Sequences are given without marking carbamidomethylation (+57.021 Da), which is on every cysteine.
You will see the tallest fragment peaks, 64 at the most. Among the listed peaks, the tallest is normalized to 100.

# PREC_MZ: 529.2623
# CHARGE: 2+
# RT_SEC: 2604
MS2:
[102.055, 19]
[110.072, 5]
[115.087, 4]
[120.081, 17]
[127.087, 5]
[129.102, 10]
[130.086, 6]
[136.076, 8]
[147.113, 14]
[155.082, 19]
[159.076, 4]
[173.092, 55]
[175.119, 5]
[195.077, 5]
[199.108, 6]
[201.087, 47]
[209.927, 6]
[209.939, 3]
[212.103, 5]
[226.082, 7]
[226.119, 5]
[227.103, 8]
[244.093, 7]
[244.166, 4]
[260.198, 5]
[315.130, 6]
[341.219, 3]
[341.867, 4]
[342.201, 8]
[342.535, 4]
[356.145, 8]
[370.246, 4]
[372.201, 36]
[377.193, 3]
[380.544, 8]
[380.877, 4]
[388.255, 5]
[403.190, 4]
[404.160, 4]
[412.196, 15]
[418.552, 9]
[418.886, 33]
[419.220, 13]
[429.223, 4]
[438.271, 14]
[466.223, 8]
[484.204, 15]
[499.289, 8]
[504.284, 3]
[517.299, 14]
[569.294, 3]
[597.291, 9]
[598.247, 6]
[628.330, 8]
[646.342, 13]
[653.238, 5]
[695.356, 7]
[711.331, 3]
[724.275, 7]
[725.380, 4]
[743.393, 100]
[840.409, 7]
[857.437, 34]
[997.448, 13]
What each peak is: 147.113 [y1 +K] | 260.198 [y2 +L] | 388.255 [y3 +Q] | 517.299 [y4 +Q[+0.9840]] | 646.342 [y5 +E] | 743.393 [y6 +P] | 372.201 [y6^2] | 857.437 [y7 +N] | 429.223 [y7^2] | 201.087 [b2 +AE] | 315.130 [b3 +N] | 129.102 [y1-H2O] | 130.086 [y1-NH3] | 370.246 [y3-H2O] | 499.289 [y4-H2O] | 628.330 [y5-H2O] | 725.380 [y6-H2O] | 840.409 [y7-NH3] | 653.238 [b6-NH3] | 173.092 [a2] | 199.108 [internal PE-CO] | 212.103 [internal NP] | 226.082 [internal EN-H2O] | 227.103 [internal PE] | 244.093 [internal EN] | 356.145 [internal PEQ[+0.9840]] | 484.204 [internal PEQ[+0.9840]Q] | 597.291 [internal PEQ[+0.9840]QL] | 102.055 [imm. E]
Leading candidate: AENPEQ[+0.9840]QLK
Probability: 0.99
Mods: deamidation on Q6
Monoisotopic mass: 1056.5088 Da
Mass error: +1.2 ppm
Backbone bonds with an ion: 7 of 8
Protein: Involucrin (IVL, P07476)
Location: 101-109
Species: Homo sapiens
Precursor neutral mass: 1056.510 Da
Residues the ladder does not order: A1-E2

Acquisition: Biological source: Homo sapiens. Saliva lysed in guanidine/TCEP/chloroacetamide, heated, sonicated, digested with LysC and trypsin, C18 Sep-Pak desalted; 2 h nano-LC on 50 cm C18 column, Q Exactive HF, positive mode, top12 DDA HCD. Sample details: material: stimulated saliva; extract: LysC and trypsin digest; method: nano-LC C18 reversed phase, Q Exactive HF, top12 DDA HCD. Digestion protease: trypsin. The data were collected using HCD fragmentation.